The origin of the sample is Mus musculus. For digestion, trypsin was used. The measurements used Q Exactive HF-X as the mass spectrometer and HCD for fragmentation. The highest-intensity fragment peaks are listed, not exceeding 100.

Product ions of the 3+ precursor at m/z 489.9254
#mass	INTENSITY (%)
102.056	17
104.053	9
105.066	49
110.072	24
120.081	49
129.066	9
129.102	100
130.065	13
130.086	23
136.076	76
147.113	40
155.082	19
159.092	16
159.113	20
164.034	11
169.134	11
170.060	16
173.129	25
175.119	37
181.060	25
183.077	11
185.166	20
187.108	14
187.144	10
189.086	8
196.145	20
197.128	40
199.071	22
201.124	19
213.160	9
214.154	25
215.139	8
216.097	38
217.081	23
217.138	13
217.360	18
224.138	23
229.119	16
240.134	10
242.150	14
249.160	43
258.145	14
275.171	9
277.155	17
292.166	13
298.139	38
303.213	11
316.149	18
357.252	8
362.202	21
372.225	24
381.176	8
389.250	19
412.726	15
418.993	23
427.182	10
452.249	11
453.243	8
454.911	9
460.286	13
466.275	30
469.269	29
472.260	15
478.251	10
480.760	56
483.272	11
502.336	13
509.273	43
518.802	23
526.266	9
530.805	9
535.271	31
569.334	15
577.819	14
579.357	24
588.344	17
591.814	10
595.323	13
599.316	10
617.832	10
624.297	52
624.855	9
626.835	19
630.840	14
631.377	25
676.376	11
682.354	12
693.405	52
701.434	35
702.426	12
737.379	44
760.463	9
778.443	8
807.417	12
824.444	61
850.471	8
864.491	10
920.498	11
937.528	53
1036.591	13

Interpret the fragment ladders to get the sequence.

Given a precursor m/z of 489.9254 and a charge of 3+, the neutral mass equals 1466.754 Da.

Starting from water plus a proton (19.018), the y series reads from the C-terminus:
y1 175.119: +156.101 = R
y2 303.213: +128.094 = K
y3 466.275: +163.062 = Y
y4 579.357: +113.082 = L/I
y5 693.405: +114.048 = N
y6 824.444: +131.039 = M
y7 937.528: +113.084 = L/I
y8 1036.591: +99.063 = V
How far from the last y ion to MH+? 431.17 = a stretch of undetermined residues

Partial sequence: <gap 431.17>VLMNLYKR. Read L as L or I.

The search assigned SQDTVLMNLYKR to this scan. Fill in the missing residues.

431.17 Da is SQDT, whose residues add up to 431.165.
Total: 1466.755 Da calculated, 1466.754 Da from the precursor.

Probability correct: 99%
Ions assigned: 104.053 -> Imm-M | 136.076 -> Imm-Y | 175.119 -> y1 | 199.071 -> b2-NH3 | 216.097 -> b2 | 298.139 -> internal DTV-H2O | 303.213 -> y2 | 316.149 -> internal DTV | 412.726 -> y6 2+ | 466.275 -> y3 | 469.269 -> y7 2+ | 472.260 -> internal LMNL | 518.802 -> y8 2+ | 569.334 -> y9 2+ | 579.357 -> y4 | 617.832 -> y10-H2O 2+ | 626.835 -> y10 2+ | 676.376 -> y5-NH3 | 682.354 -> y11-NH3 2+ | 693.405 -> y5 | 807.417 -> y6-NH3 | 824.444 -> y6 | 920.498 -> y7-NH3 | 937.528 -> y7 | 1036.591 -> y8